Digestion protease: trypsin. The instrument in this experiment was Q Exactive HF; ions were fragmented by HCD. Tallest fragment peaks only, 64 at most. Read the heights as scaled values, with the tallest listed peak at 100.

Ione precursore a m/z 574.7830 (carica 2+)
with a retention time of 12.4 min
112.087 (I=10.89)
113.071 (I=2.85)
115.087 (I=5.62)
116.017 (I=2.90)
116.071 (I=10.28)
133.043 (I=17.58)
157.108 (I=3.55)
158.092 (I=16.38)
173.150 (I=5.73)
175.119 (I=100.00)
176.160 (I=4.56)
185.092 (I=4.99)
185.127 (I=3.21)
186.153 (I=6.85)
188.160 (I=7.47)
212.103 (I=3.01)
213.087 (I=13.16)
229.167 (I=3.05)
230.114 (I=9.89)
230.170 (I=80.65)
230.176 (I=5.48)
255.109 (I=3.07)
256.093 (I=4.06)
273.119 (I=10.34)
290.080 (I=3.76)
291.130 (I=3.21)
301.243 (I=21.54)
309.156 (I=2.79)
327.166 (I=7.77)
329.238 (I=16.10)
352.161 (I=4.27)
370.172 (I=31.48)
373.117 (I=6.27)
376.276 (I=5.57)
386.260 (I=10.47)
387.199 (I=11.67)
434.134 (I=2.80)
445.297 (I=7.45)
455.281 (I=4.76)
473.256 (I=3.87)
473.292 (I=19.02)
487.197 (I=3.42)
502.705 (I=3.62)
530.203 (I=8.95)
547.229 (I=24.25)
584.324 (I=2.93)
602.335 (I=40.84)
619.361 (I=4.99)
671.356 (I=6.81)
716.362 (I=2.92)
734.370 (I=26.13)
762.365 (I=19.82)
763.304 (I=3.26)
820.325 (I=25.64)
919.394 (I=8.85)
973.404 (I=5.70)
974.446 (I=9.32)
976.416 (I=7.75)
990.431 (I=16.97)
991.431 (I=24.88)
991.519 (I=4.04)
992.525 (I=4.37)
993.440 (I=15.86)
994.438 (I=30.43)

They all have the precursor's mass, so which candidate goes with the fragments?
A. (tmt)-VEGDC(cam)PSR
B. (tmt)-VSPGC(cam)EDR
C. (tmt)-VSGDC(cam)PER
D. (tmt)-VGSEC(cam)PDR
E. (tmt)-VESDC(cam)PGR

Final answer: D, (tmt)-VGSEC(cam)PDR.

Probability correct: 99%
Annotation: 112.087 [immonium R-NH3]; 133.043 [immonium C(cam)]; 157.108 [y1-H2O]; 158.092 [y1-NH3]; 175.119 [y1]; 185.092 [int(PD-CO)]; 213.087 [int(PD)]; 230.170 [cleaved tag]; 273.119 [y2-NH3]; 290.080 [int(EC(cam))]; 301.243 [a1]; 329.238 [b1]; 370.172 [y3-NH3]; 373.117 [int(C(cam)PD)]; 386.260 [b2]; 387.199 [y3]; 434.134 [int(GSEC(cam))]; 445.297 [a3]; 455.281 [b3-H2O]; 473.292 [b3]; 530.203 [y4-NH3]; 547.229 [y4]; 584.324 [b4-H2O]; 602.335 [b4]; 734.370 [a5]; 762.365 [b5]; 763.304 [y6]; 820.325 [y7]; 974.446 [b7]